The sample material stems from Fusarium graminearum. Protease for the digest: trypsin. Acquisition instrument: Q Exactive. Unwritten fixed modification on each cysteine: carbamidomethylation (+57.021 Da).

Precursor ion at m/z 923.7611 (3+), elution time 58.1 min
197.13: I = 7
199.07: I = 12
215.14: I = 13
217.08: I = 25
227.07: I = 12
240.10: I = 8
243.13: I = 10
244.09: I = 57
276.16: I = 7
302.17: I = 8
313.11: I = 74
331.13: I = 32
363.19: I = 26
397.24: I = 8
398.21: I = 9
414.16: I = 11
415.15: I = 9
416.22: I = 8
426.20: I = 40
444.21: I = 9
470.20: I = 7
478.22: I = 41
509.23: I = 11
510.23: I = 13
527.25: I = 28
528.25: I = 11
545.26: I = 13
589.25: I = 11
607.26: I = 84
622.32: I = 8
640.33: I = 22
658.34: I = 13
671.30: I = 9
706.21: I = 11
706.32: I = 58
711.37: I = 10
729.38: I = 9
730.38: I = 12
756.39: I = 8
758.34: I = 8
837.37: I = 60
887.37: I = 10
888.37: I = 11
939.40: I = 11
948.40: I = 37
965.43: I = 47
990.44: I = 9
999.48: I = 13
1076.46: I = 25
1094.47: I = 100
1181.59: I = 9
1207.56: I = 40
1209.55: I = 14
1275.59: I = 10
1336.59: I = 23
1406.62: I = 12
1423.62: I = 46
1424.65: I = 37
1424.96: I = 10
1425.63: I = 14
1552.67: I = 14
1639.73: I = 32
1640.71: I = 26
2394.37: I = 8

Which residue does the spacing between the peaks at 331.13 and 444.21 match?
The residue matching the gap of 113.08 is leucine or isoleucine (L/I), residue mass 113.08.

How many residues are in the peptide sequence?
26 residues.

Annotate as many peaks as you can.
197.13 [internal-IT-H2O], 199.07 [internal-SE-H2O], 215.14 [internal-IT], 217.08 [internal-SE], 227.07 [b2-NH3], 243.13 [internal-EI], 244.09 [b2], 276.16 [y2], 302.17 [internal-SIT], 313.11 [b3-H2O], 331.13 [b3], 363.19 [y3], 426.20 [b4-H2O], 444.21 [b4], 478.22 [y4], 527.25 [b5-H2O], 545.26 [b5], 589.25 [y5-H2O], 607.26 [y5], 640.33 [b6-H2O], 658.34 [b6], 706.32 [y6], 711.37 [b7-H2O], 729.38 [b7], 837.37 [y7], 948.40 [y8-NH3], 965.43 [y8], 999.48 [b11-H2O], 1076.46 [y9-H2O], 1094.47 [y9], 1207.56 [y10], 1336.59 [y11], 1423.62 [y12], 1552.67 [y13]

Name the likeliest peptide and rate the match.
DQSITIASGSGLSESEIEQMVEDSEK
Conf.: 99%